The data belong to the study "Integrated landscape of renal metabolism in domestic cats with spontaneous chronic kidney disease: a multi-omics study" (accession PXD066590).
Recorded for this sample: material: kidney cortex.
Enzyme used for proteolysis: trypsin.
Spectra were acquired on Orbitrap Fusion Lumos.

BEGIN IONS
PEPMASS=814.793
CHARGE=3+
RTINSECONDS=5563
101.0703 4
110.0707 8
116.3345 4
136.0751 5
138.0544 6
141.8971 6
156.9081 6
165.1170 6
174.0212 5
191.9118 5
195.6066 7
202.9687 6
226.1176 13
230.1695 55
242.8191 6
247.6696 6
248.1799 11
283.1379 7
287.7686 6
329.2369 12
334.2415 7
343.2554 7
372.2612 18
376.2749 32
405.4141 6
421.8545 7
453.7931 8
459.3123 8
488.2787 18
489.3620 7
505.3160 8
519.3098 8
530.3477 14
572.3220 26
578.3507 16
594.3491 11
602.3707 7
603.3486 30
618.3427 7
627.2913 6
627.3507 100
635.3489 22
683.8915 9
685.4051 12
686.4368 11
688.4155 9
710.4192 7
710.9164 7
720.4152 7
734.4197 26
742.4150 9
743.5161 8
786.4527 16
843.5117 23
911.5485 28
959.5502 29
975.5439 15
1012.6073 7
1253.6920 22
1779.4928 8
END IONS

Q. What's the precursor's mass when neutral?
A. Applying (m/z − 1.00728) × 3 yields 2441.357 Da.

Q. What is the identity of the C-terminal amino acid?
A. That is lysine (K).

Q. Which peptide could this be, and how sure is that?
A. (+229.16)-K(+229.16)GVYMTDITPQGVAM(+15.99)K(+229.16) - 0.99

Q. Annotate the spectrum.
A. 101.0703 (imm Q) | 136.0751 (imm Y) | 230.1695 (whole tag) | 283.1379 (PQG internal) | 372.2612 (b3(2+)) | 376.2749 (y1) | 453.7931 (b4(2+)) | 459.3123 (y2-CH4SO) | 488.2787 (y7(2+)) | 519.3098 (b5(2+)) | 530.3477 (y3-CH4SO) | 594.3491 (y3) | 618.3427 (b7-H2O(2+)) | 627.3507 (b7(2+)) | 683.8915 (b8(2+)) | 686.4368 (y5-CH4SO) | 734.4197 (b9(2+)) | 743.5161 (b3) | 911.5485 (y7-CH4SO) | 975.5439 (y7) | 1253.6920 (b7)

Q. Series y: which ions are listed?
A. y1, y3 and y7.